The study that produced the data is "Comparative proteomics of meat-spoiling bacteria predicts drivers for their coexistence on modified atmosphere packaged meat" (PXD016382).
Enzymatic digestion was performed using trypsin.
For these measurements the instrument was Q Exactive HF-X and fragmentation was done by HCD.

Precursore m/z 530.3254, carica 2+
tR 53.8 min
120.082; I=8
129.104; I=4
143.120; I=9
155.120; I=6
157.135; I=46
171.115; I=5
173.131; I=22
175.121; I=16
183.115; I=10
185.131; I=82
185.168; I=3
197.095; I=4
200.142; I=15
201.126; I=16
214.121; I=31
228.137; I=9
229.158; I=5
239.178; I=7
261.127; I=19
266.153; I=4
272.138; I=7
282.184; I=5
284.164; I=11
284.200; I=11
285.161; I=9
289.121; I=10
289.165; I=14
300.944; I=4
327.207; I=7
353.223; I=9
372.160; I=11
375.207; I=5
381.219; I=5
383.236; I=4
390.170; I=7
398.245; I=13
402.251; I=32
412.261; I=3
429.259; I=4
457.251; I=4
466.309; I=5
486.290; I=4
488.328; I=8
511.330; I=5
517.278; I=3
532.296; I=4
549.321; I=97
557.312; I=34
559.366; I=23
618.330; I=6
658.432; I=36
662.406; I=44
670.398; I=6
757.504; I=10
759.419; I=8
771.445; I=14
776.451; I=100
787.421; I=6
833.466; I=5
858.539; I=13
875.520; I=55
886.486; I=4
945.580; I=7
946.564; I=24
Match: LAVNIFINR
P(correct): 0.99
Molecular formula: C49H82N14O12; Monoisotopic mass: 1058.6237 Da; Error: +11.9 ppm; Share of listed intensity explained: 65%; Protein: Acetate kinase (ackA, A0AB35FXS6); Position in protein: 320-328; Protein's organism: Leuconostoc gelidum
Explained peaks: 776.451 y6; 549.321 y4; 185.131 b2; 875.520 y7; 157.135 a2; 662.406 y5; 402.251 y3; 214.121 internal-VN; 946.564 y8; 175.121 y1; 200.142 internal-NI-CO; 289.165 y2; 398.245 b4; 284.200 b3; 285.161 internal-AVN; 228.137 internal-NI; 143.120 internal-AV-CO; 759.419 y6-NH3; 120.082 immonium F; 272.138 y2-NH3; 327.207 internal-VNI; 381.219 b4-NH3; 171.115 internal-AV; 511.330 b5; 375.207 internal-NIF; 532.296 y4-NH3
Looks chimeric with: LSTVVASILR, charge 2, m/z 529.84; its peaks: 201.126 b2; 488.328 y4; 559.366 y5; 658.432 y6; 757.504 y7; 945.580 y9